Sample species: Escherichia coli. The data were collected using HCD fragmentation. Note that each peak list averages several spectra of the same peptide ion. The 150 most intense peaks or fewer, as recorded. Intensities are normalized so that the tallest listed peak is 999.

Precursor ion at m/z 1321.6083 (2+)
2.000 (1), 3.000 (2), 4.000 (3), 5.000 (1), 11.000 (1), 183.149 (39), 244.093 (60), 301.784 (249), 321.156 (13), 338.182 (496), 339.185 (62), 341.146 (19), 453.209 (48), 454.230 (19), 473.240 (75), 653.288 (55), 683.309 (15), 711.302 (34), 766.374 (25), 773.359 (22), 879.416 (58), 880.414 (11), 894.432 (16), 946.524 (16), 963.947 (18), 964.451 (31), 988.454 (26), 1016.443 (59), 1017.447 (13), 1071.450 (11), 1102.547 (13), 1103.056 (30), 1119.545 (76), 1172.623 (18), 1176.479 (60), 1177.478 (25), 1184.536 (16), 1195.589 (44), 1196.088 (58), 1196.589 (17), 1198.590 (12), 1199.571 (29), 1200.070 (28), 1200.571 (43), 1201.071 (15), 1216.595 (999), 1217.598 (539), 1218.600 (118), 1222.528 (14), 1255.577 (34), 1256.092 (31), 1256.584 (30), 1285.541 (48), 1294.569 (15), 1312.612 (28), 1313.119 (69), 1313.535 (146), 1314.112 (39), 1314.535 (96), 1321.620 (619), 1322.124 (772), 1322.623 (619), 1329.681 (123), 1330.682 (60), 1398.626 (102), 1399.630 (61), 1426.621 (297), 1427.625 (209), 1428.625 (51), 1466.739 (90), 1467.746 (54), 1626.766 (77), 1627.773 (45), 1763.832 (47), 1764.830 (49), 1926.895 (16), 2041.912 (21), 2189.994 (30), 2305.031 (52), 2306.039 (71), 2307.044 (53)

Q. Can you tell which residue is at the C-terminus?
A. Arginine [R].

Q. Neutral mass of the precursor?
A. Neutral mass = 2 × (m/z − 1.00728) = 2641.202 Da.

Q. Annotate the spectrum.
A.
338.182 y2 +YR
453.209 y3 +D
653.288 y5 +AE
766.374 y6 +I
894.432 y7 +Q
1119.545 y9 +PQ
1216.595 y10 +P
1329.681 y11 +L
1466.739 y12 +H
1626.766 y13 +C[Carbamidomethyl]
1763.832 y14 +H
1926.895 y15 +Y
963.947 y15++
2041.912 y16 +D
244.093 b2 +DQ
341.146 b3 +P
454.230 b4 +I
1016.443 b8
1176.479 b9 +C[Carbamidomethyl]
1313.535 b10 +H
1426.621 b11 +L
2189.994 b18
2305.031 b19 +D
321.156 y2-NH3
1198.590 y10-H2O
1199.571 y10-NH3
1255.577 y20-NH3++
988.454 a8
1285.541 a10
1398.626 a11
1312.612 parent-H2O++
1321.620 parent++
473.240 int(PIFD)
773.359 int(PIFDYH)
339.185 y2 M+1
964.451 y15++ M+1
1017.447 b8 M+1
1177.478 b9 M+1
1217.598 y10 M+1
1218.600 y10 M+2
1256.092 y20-NH3++ M+1
1256.584 y20-NH3++ M+2
1313.119 parent-H2O++ M+1
1314.535 b10 M+1
1322.124 parent++ M+1
1322.623 parent++ M+2
1330.682 y11 M+1
1399.630 a11 M+1
1427.625 b11 M+1
1428.625 b11 M+2
1467.746 y12 M+1
1627.773 y13 M+1
1764.830 y14 M+1
2306.039 b19 M+1
2307.044 b19 M+2

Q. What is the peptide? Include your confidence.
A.
1) DQPIFDYHC[Carbamidomethyl]HLPPQQIAEDYR, almost certain

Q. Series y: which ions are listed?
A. y2, y3, y5, y6, y7, y9, y10, y11, y12, y13, y14, y15 and y16.

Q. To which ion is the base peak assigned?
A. The peak at m/z 1216.595 is assigned to y10, which represents the last 10 residues (PPQQIAEDYR), charge 1+.

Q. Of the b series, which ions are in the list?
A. b2, b3, b4, b8, b9, b10, b11, b18 and b19.

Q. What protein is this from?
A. Uronate isomerase (uxaC, P0A8G3), residues 26 to 46.